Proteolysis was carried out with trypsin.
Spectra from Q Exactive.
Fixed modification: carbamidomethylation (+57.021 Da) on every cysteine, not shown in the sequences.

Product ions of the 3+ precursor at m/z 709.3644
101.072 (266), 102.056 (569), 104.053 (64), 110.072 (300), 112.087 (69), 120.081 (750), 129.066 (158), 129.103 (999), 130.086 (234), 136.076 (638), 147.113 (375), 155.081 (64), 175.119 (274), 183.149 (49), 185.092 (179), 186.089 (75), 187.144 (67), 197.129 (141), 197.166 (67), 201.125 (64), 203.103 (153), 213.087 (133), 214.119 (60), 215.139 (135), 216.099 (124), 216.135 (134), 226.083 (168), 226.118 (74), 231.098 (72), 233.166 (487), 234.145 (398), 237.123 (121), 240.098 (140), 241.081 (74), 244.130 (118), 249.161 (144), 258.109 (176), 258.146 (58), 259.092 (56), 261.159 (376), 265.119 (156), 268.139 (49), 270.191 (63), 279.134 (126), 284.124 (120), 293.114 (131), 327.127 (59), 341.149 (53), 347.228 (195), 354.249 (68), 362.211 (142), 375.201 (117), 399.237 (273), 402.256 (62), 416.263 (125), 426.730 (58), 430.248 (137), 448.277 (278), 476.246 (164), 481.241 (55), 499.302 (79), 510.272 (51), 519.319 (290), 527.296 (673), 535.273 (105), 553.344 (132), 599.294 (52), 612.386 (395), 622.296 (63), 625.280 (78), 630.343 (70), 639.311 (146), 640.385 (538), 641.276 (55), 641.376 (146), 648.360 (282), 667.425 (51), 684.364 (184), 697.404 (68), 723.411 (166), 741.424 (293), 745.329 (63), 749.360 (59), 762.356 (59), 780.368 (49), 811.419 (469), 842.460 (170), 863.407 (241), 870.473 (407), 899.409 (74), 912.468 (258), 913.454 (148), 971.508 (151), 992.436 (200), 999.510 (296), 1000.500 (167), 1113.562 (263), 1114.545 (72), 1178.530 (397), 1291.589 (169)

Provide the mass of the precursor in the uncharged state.
(m/z − 1.00728) × 3 = 2125.071 Da.

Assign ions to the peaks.
y1 +K = 147.113; y2 +S = 234.145; y3 +L = 347.228; y4 +T = 448.277; y5 +A = 519.319; y6 +E = 648.360; y7 +Y = 811.419; y8 +T = 912.468; b2 +RI = 270.191; b3 +E = 399.237; b4 +Q = 527.296; b5 +L = 640.385; b6 +T = 741.424; b7 +E = 870.473; b8 +E = 999.510; b9 +N = 1113.562; y1-H2O = 129.103; y1-NH3 = 130.086; y2-H2O = 216.135; y6-H2O = 630.343; b4-NH3 = 510.272; b6-H2O = 723.411; b6-H2O^2+ = 362.211; b7-H2O^2+ = 426.730; b10-NH3^2+ = 599.294; a4 = 499.302; a5 = 612.386; Imm-Q = 101.072; Imm-E = 102.056; Imm-R-NH3 = 112.087; Imm-Y = 136.076

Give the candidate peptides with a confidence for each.
RIEQLTEENTTYEATLSK
P(correct): 0.90

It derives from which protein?
ELK domain-containing protein (NCU04826, Q7S6K9), residues 635 to 652.

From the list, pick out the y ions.
y1, y2, y3, y4, y5, y6, y7 and y8.